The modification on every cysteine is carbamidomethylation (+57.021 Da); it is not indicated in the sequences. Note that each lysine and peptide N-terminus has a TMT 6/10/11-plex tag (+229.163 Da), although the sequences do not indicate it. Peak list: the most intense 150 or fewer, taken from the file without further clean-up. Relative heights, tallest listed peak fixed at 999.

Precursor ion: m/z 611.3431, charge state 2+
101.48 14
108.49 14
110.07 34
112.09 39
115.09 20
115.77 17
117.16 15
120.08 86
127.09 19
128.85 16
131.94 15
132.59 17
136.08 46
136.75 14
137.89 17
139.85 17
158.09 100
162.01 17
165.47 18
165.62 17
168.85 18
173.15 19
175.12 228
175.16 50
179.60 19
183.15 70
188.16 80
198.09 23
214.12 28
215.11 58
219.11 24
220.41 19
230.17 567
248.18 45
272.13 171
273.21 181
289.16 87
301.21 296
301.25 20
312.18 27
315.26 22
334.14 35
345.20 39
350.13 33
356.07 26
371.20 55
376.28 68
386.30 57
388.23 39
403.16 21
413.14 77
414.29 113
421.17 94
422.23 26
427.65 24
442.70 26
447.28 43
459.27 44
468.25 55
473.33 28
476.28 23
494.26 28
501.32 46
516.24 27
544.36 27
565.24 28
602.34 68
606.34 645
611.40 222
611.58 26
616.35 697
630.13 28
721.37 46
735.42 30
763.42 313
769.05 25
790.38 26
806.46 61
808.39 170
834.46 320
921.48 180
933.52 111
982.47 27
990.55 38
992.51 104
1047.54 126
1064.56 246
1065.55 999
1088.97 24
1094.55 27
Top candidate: AISDFAVGGR - 99%
Molecular formula: C51[13C]4H89N14[15N]O16
Calculated monoisotopic mass: 1220.6716 Da
Error: +0.0 ppm
Explained intensity: 62%
Bond coverage: 9 of 9
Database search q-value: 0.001
Source protein: Laminin subunit gamma-1 (Lamc1, P02468)
Peptide ends: one end was not made by the enzyme
Residues whose order the peaks leave open: none
Matched peaks: {"112.09": "imm. R-NH3", "120.08": "imm. F", "158.09": "y1-NH3", "175.12": "y1", "214.12": "internal VGG", "215.11": "y2-NH3", "219.11": "internal FA", "230.17": "cleaved tag", "272.13": "y3-NH3", "273.21": "a1", "289.16": "y3", "301.21": "b1", "334.14": "internal DFA", "350.13": "internal SDF", "371.20": "y4-NH3", "386.30": "a2", "388.23": "y4", "414.29": "b2", "421.17": "internal SDFA", "459.27": "y5", "473.33": "a3", "501.32": "b3", "602.34": "precursor-H2O 2+", "606.34": "y6", "616.35": "b4", "721.37": "y7", "735.42": "a5", "763.42": "b5", "790.38": "y8-H2O", "806.46": "a6", "808.39": "y8", "834.46": "b6", "921.48": "y9", "933.52": "b7", "990.55": "b8"}

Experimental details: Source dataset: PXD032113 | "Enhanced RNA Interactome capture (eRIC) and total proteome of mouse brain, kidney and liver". The sample under study is from Mus musculus. The sample: strain: C57BL/6J; genotype: wild type. Proteins were digested with trypsin. Note that the instrument was Orbitrap Fusion Lumos.